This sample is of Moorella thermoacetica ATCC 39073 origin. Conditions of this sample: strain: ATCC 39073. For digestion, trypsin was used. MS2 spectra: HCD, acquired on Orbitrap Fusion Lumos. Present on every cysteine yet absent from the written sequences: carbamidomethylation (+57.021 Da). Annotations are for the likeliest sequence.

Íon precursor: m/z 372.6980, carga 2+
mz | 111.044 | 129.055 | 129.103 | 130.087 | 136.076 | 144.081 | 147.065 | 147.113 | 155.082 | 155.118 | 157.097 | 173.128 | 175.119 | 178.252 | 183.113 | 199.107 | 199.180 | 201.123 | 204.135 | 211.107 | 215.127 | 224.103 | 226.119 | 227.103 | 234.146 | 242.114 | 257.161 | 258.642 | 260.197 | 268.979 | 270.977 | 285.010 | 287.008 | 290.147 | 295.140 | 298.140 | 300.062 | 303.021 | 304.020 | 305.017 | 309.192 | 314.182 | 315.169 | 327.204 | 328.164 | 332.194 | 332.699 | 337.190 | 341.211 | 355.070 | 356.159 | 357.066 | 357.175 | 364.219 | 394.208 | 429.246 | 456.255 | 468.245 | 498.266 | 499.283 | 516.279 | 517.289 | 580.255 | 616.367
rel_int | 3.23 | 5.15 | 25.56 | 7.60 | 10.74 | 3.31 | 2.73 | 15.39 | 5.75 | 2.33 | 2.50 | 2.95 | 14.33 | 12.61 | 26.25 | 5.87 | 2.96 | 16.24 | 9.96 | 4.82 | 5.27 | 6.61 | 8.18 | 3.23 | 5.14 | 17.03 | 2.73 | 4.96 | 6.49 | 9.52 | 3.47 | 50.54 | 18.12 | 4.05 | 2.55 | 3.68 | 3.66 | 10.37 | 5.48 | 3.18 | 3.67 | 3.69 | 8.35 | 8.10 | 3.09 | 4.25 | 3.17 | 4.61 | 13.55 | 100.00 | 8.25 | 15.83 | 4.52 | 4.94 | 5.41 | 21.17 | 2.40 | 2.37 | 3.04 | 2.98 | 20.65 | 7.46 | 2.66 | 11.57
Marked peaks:
147.11 y1
204.14 y2
332.19 y3
429.25 y4
215.13 y4++
516.28 y5
258.64 y5++
129.10 y1-H2O
130.09 y1-NH3
314.18 y3-H2O
315.17 y3-NH3
498.27 y5-H2O
211.11 b2-H2O
298.14 b3-H2O
201.12 a2
Rank 1: EVSPQGK
ID confidence: very high
Mods: none; Calculated monoisotopic mass: 743.3814 Da; Mass error: +0.1 ppm; Matched intensity: 25%; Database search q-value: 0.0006; Stretches of unproven order: E1-V2